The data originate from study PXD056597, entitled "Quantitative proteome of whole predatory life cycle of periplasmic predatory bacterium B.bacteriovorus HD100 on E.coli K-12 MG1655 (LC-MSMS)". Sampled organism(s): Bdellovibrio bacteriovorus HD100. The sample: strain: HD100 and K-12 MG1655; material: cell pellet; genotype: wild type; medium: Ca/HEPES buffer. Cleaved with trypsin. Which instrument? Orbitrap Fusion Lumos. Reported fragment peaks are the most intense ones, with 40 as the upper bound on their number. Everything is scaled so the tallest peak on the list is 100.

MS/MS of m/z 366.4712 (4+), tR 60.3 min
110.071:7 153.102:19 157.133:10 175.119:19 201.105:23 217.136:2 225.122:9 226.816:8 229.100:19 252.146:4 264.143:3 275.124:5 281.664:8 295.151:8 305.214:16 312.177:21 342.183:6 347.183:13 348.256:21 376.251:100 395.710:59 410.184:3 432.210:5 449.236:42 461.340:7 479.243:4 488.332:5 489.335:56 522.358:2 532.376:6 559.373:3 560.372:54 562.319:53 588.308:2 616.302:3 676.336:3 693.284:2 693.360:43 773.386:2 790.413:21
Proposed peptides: {"[+304.2071]-ALALPMIHHR": 0.99}
Modifications: a TMTpro tag on the N-terminus; Calculated monoisotopic mass: 1461.8563 Da; Error: -0.4 ppm; Bond coverage: 9 of 9; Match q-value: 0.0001; Protein: Aspartate aminotransferase (B9G79_11495, A0A1Z3N9M2); Location: 23-32
What each peak is:
110.071 7 imm H
153.102 19 none
157.133 10 none
175.119 19 y(1)
201.105 23 int. PM-CO
217.136 2 none
225.122 9 y(3)^2+
226.816 8 none
229.100 19 int. PM
252.146 4 none
264.143 3 y(6)^3+
275.124 5 int. HH
281.664 8 y(4)^2+
295.151 8 y(2)-NH3
305.214 16 tag ion
312.177 21 y(2)
342.183 6 int. LPM
347.183 13 y(5)^2+
348.256 21 a(1)
376.251 100 b(1)
395.710 59 y(6)^2+
410.184 3 none
432.210 5 y(3)-NH3
449.236 42 y(3)
461.340 7 a(2)
479.243 4 int. PMIH
488.332 5 none
489.335 56 b(2)
522.358 2 none
532.376 6 a(3)
559.373 3 none
560.372 54 b(3)
562.319 53 y(4)
588.308 2 none
616.302 3 int. PMIHH
676.336 3 y(5)-NH3
693.284 2 none
693.360 43 y(5)
773.386 2 y(6)-NH3
790.413 21 y(6)